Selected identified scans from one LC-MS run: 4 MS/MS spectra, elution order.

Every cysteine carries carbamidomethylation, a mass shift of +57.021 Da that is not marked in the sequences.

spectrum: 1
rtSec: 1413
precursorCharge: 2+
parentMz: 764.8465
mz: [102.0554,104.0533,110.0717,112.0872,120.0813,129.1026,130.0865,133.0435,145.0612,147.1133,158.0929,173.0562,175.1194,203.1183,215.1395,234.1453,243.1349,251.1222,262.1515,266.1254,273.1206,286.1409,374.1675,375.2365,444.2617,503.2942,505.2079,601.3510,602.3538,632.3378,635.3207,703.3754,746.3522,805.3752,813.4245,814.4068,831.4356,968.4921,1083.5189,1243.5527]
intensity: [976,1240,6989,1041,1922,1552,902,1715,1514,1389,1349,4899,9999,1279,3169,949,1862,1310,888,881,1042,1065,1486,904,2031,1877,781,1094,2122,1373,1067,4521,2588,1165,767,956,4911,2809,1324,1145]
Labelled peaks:
| m/z | ion |
|---|---|
| 175.1194 | y_1 |
| 262.1515 | y_2 |
| 375.2365 | y_3 |
| 503.2942 | y_4 |
| 632.3378 | y_5 |
| 703.3754 | y_6 |
| 831.4356 | y_7 |
| 968.4921 | y_8 |
| 1083.5189 | y_9 |
| 1243.5527 | y_10 |
| 173.0562 | b_1 |
| 286.1409 | b_2 |
| 158.0929 | y_1-NH3 |
| 813.4245 | y_7-H2O |
| 814.4068 | y_7-NH3 |
| 145.0612 | a_1 |
| 266.1254 | internal-HQ |
| 102.0554 | immonium E |
| 110.0717 | immonium H |
| 112.0872 | immonium R-NH3 |
| 133.0435 | immonium C(cam) |
Best match: [Carbamyl]-EICDHQAEQLSR (99%)

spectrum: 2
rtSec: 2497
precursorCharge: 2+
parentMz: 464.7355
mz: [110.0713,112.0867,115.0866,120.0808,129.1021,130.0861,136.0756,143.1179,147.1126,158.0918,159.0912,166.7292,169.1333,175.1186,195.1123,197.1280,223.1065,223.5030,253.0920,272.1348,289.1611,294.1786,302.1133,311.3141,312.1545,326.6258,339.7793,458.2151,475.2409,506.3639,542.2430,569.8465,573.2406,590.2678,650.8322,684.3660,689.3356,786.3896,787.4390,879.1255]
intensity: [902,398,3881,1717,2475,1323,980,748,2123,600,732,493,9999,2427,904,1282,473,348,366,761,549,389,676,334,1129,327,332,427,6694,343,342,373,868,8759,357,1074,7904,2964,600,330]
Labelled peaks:
| m/z | ion |
|---|---|
| 175.1186 | y_1 |
| 289.1611 | y_2 |
| 475.2409 | y_3 |
| 590.2678 | y_4 |
| 689.3356 | y_5 |
| 786.3896 | y_6 |
| 158.0918 | y_1-NH3 |
| 272.1348 | y_2-NH3 |
| 458.2151 | y_3-NH3 |
| 573.2406 | y_4-NH3 |
| 115.0866 | a_1 |
| 169.1333 | internal-PV-CO |
| 197.1280 | internal-PV |
| 302.1133 | internal-DW |
| 312.1545 | internal-PVD |
| 112.0867 | immonium R-NH3 |
| 159.0912 | immonium W |
Best match: [Carbamyl]-VPVDWNR (99%)

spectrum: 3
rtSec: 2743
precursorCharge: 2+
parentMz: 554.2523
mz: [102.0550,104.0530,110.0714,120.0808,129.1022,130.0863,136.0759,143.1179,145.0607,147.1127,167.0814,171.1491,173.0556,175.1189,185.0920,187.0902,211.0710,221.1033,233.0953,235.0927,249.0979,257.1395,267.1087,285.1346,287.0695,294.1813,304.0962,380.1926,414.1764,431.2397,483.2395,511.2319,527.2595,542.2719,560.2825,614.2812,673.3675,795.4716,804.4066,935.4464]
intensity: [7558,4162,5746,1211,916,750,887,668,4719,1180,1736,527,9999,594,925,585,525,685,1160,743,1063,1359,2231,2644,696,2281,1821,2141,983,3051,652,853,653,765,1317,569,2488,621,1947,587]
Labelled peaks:
| m/z | ion |
|---|---|
| 147.1127 | y_1 |
| 294.1813 | y_2 |
| 431.2397 | y_3 |
| 560.2825 | y_4 |
| 673.3675 | y_5 |
| 804.4066 | y_6 |
| 935.4464 | y_7 |
| 173.0556 | b_1 |
| 304.0962 | b_2 |
| 129.1022 | y_1-H2O |
| 130.0863 | y_1-NH3 |
| 542.2719 | y_4-H2O |
| 145.0607 | a_1 |
| 249.0979 | internal-EH-H2O |
| 257.1395 | internal-HF-CO |
| 267.1087 | internal-EH |
| 285.1346 | internal-HF |
| 380.1926 | internal-LEH |
| 414.1764 | internal-EHF |
| 511.2319 | internal-MLEH |
| 527.2595 | internal-LEHF |
| 102.0550 | immonium E |
| 104.0530 | immonium M |
| 110.0714 | immonium H |
| 120.0808 | immonium F |
Best match: [Carbamyl]-EMMLEHFK (99%)

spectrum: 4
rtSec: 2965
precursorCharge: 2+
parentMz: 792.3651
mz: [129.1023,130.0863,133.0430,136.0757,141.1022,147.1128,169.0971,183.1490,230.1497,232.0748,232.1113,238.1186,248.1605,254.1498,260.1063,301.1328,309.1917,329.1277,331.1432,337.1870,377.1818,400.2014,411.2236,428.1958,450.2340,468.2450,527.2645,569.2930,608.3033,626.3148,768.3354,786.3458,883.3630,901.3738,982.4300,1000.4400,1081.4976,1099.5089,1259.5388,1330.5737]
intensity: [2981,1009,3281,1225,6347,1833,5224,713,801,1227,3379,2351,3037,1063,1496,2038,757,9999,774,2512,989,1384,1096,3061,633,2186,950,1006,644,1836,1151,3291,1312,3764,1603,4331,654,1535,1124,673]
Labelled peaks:
| m/z | ion |
|---|---|
| 147.1128 | y_1 |
| 248.1605 | y_2 |
| 411.2236 | y_3 |
| 468.2450 | y_4 |
| 569.2930 | y_5 |
| 626.3148 | y_6 |
| 786.3458 | y_7 |
| 901.3738 | y_8 |
| 1000.4400 | y_9 |
| 1099.5089 | y_10 |
| 1259.5388 | y_11 |
| 1330.5737 | y_12 |
| 254.1498 | b_2 |
| 130.0863 | y_1-NH3 |
| 230.1497 | y_2-H2O |
| 450.2340 | y_4-H2O |
| 608.3033 | y_6-H2O |
| 768.3354 | y_7-H2O |
| 883.3630 | y_8-H2O |
| 982.4300 | y_9-H2O |
| 1081.4976 | y_10-H2O |
| 129.1023 | a_1 |
| 141.1022 | internal-PA-CO |
| 169.0971 | internal-PA |
| 232.0748 | internal-AC |
| 232.1113 | internal-CV-CO |
| 260.1063 | internal-CV |
| 329.1277 | internal-PAC |
| 331.1432 | internal-ACV |
| 428.1958 | internal-PACV |
| 527.2645 | internal-PACVV |
| 133.0430 | immonium C(cam) |
| 136.0757 | immonium Y |
Best match: [Carbamyl]-LPACVVDCGTGYTK (99%)

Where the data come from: Source organism: Homo sapiens. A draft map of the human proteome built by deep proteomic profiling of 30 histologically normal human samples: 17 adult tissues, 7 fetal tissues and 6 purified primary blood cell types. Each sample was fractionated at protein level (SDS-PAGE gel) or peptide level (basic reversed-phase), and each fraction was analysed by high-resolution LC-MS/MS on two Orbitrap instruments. Sample details: clinical group: histologically normal; time: adult; material: monocytes; extract: basic reversed-phase peptide fractionation; method: basic reversed-phase fractionation, LTQ Orbitrap Velos; fraction: 06. Proteins were subjected to digestion with trypsin. The experiment used HCD for fragmentation.